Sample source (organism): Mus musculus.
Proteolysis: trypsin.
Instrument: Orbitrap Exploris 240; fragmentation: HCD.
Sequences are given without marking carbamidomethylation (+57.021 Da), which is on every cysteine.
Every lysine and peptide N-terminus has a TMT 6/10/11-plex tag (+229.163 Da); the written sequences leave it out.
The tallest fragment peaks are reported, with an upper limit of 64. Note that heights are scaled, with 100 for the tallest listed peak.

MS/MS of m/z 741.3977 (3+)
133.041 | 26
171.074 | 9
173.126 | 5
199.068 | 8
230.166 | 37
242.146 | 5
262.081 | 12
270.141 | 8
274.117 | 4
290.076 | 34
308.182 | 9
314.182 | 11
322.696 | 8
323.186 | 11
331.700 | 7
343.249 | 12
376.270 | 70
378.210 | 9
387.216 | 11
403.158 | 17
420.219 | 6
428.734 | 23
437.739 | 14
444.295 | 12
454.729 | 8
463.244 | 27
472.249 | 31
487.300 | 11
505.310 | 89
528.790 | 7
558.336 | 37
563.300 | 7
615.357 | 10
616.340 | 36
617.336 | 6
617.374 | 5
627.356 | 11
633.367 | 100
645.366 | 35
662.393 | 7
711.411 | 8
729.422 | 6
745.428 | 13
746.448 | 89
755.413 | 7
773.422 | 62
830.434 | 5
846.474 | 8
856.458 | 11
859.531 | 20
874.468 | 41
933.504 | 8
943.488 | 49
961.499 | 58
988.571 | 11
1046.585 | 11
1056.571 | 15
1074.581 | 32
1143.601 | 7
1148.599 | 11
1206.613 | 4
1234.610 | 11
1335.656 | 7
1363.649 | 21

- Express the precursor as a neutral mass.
  (m/z − 1.00728) × 3 = 2221.171 Da.

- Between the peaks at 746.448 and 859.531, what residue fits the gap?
  Observed difference: 113.083. Matching residue: leucine or isoleucine (L/I). Residue mass: 113.084.

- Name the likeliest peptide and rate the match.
  LTNSQTSLCEILQEK
Assignment confidence: 99%

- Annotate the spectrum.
  immonium C(cam) 133.041 | cleaved tag 230.166 | internal LQ 242.146 | internal CE-CO 262.081 | internal LC 274.117 | internal CE 290.076 | y3-H2O^2 308.182 | b1 343.249 | y1 376.270 | internal LCE 403.158 | b2 444.295 | y2-H2O 487.300 | y2 505.310 | b3 558.336 | y3-H2O 615.357 | y3-NH3 616.340 | a4 617.374 | b4-H2O 627.356 | y3 633.367 | b4 645.366 | y4-NH3 729.422 | a5 745.428 | y4 746.448 | b5-H2O 755.413 | b5 773.422 | a6 846.474 | b6-H2O 856.458 | y5 859.531 | b6 874.468 | a7 933.504 | b7-H2O 943.488 | b7 961.499 | y6 988.571 | a8 1046.585 | b8-H2O 1056.571 | b8 1074.581 | y7 1148.599 | a9 1206.613 | b9 1234.610 | a10 1335.656 | b10 1363.649

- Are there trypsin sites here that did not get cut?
  None were missed.

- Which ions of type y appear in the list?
  y1, y2, y3, y4, y5, y6 and y7.